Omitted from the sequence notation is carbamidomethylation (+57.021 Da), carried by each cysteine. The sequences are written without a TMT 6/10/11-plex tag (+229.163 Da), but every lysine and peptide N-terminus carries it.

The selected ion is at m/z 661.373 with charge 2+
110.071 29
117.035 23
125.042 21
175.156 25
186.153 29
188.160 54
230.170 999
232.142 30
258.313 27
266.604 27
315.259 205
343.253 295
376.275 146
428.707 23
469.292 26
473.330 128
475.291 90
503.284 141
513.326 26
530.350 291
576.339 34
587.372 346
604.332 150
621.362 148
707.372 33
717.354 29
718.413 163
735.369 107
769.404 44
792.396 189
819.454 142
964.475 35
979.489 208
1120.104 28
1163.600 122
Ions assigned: y1 = 376.275, y3 = 530.350, y4 = 587.372, y5 = 718.413, y6 = 819.454, y7 = 979.489, b1 = 343.253, b2 = 503.284, b3 = 604.332, b4 = 735.369, b5 = 792.396, y3-NH3 = 513.326, b4-H2O = 717.354, a1 = 315.259, a2 = 475.291, a3 = 576.339, intact tag = 230.170
Plausible peptides: {"LCTMGPGK": 0.99}
Mods: only the fixed ones
Bonds covered: 6 of 7
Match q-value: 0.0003
Measured neutral mass: 1320.731 Da

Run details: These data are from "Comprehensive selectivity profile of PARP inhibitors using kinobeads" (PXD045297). The biological source of the sample is Homo sapiens. Sample conditions: material: lysate mix of HEK293, K-562, HepG2 cells and placenta; method: kinobeads pull-down, TMT labelled. The digesting enzyme was trypsin.